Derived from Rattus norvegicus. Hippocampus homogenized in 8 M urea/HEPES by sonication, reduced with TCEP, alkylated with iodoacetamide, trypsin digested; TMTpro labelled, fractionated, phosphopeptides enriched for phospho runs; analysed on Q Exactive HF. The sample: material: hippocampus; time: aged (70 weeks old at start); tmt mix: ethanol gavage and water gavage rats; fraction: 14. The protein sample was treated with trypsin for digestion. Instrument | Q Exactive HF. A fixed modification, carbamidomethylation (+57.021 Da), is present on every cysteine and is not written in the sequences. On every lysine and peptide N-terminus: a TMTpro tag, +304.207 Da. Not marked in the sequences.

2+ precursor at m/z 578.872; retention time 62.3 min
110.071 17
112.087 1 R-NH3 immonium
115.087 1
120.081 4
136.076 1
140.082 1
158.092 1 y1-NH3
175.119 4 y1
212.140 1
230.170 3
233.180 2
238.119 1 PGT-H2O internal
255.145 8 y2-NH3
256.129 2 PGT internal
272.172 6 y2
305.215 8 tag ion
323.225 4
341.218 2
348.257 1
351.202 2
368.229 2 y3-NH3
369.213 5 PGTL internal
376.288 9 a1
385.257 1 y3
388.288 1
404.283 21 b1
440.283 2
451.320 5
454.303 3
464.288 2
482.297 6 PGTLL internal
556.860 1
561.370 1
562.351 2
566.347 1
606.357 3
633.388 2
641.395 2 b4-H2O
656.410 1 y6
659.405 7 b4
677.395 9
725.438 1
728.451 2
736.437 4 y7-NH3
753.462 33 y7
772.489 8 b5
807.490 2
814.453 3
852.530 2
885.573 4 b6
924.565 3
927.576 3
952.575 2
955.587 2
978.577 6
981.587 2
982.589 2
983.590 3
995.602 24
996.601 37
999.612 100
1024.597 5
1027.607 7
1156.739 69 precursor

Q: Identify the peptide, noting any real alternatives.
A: VPGTLLPR
Confidence: high
Also possible: none